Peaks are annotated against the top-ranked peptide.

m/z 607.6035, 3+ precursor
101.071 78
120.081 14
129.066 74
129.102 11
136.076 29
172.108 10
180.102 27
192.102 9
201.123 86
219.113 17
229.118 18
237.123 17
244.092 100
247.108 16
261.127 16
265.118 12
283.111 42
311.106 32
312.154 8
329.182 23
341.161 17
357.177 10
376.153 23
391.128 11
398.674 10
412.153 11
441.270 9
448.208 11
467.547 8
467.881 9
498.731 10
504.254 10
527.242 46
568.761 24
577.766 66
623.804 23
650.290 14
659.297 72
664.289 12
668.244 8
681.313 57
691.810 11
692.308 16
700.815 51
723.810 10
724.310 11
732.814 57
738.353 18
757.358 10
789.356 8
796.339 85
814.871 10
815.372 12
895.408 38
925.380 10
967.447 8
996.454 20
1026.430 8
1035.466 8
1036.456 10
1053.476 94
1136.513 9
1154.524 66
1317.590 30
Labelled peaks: a_2 at 101.071, b_2 at 129.066, y_1-18 at 129.102, imm. Y at 136.076, TV internal at 201.123, DI internal at 229.118, YT-28 internal at 237.123, b_3 at 244.092, YT-18 internal at 247.108, IM[Oxidation] internal at 261.127, YT internal at 265.118, M[Oxidation]Y-28 internal at 283.111, M[Oxidation]Y internal at 311.106, a_4 at 329.182, y_4^2 at 341.161, b_4 at 357.177, DIM[Oxidation] internal at 376.153, y_5^2 at 398.674, M[Oxidation]YT internal at 412.153, y_6^2 at 448.208, y_7^2 at 498.731, y_3-17 at 504.254, y_8^2 at 527.242, y_9-18^2 at 568.761, y_9^2 at 577.766, y_10-18^2 at 650.290, y_10^2 at 659.297, y_4-17 at 664.289, y_4 at 681.313, y_11-64^2 at 700.815, y_11-18^2 at 723.810, y_11-18^2+i at 724.310, y_11^2 at 732.814, y_12-64^2 at 757.358, y_12^2 at 789.356, y_5 at 796.339, y_6 at 895.408, y_7 at 996.454, y_8-18 at 1035.466, y_8-17 at 1036.456, y_8 at 1053.476, y_9-18 at 1136.513, y_9 at 1154.524, y_10 at 1317.590
Leading candidate: GADIM[Oxidation]YTGTVDC[Carbamidomethyl]W[Dioxidation]RK
Match confidence: 90%
Next best: nothing close
Modifications: oxidation on M5, carbamidomethylation on C12 and dioxidation on W13; Intensity explained: 85%

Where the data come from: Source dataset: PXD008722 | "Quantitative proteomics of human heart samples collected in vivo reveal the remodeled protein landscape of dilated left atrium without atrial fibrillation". Biological source: Homo sapiens. Sample conditions: material: right atrium biopsy; clinical group: mitral valve regurgitation; fraction: 6. Protease used: trypsin. Measured on Q Exactive (HCD).